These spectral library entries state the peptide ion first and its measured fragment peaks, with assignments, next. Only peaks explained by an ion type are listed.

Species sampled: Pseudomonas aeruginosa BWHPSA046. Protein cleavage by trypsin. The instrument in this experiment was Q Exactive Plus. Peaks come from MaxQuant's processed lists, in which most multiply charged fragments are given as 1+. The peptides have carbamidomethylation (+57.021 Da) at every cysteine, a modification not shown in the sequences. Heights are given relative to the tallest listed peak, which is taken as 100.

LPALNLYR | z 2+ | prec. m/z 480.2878
70.0659 [59.4%] = imm(P)
86.0970 [100.0%] = imm(L/I)
87.0560 [2.6%] = imm(N)
136.0757 [9.8%] = imm(Y)
141.1021 [16.5%] = PA-CO internal
169.0972 [21.6%] = PA internal
175.1190 [15.8%] = y1
183.1493 [10.1%] = a2
211.1443 [7.9%] = b2
282.1803 [6.7%] = b3
338.1827 [3.8%] = y2
451.2656 [3.2%] = y3
565.3098 [21.5%] = y4
678.3929 [30.1%] = y5
749.4294 [51.7%] = y6
846.4828 [99.8%] = y7
How sure: very high, 99%

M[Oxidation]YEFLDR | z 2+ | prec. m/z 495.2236
84.0450 [5.1%] = imm(E-H2O)
86.0969 [70.4%] = imm(L/I)
88.0398 [4.3%] = imm(D)
102.0554 [7.2%] = imm(E)
112.0872 [4.1%] = imm(R-NH3)
120.0809 [28.5%] = imm(F)
136.0753 [26.2%] = imm(Y)
158.0922 [7.3%] = y1-NH3
175.1185 [61.9%] = y1
229.1190 [3.9%] = LD internal
247.1074 [14.0%] = b2-CH4SO
273.1175 [5.3%] = y2-NH3
277.1177 [2.8%] = EF internal
283.1105 [75.8%] = a2
290.1447 [18.6%] = y2
311.1057 [24.3%] = b2
376.1495 [9.3%] = b3-CH4SO
403.2305 [24.1%] = y3
440.1486 [11.0%] = b3
550.2985 [90.5%] = y4
661.3286 [37.1%] = y5-H2O
679.3406 [100.0%] = y5
842.4023 [40.8%] = y6
How sure: very high, 99%

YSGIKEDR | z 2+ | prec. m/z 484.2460
84.0816 [8.0%] = imm(K-NH3)
86.0970 [17.1%] = imm(L/I)
136.0755 [47.7%] = imm(Y)
175.1193 [18.2%] = y1
223.1079 [10.3%] = a2
274.1449 [4.9%] = y4^2+
290.1143 [13.7%] = b3-H2O
290.1471 [4.7%] = y2
419.1867 [9.6%] = y3
547.2800 [15.0%] = y4
717.3901 [21.5%] = y6
804.4197 [58.1%] = y7
967.4837 [100.0%] = p
How sure: very high, 99%